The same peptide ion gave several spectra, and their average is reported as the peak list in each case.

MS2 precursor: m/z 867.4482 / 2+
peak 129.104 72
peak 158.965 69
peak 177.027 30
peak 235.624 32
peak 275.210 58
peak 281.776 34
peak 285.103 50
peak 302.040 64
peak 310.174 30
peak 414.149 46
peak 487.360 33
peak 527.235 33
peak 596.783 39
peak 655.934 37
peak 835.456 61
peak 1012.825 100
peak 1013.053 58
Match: M[Oxidation]HELAEKNYDVIKK
Certainty: strong
Matched intensity: 42%
Backbone bonds with an ion: 5 of 13
Protein match: Threonine--tRNA ligase (thrS, P0A8M3)
Fragment assignments: 275.21 is y_2 | 487.36 is y_4 | 285.10 is b_2 | 414.15 is b_3 | 527.24 is b_4 | 129.10 is y_1-H2O | 835.46 is precursor-CH4SO^2+

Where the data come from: The sample analysed here came from Escherichia coli. Precursor fragmentation: HCD.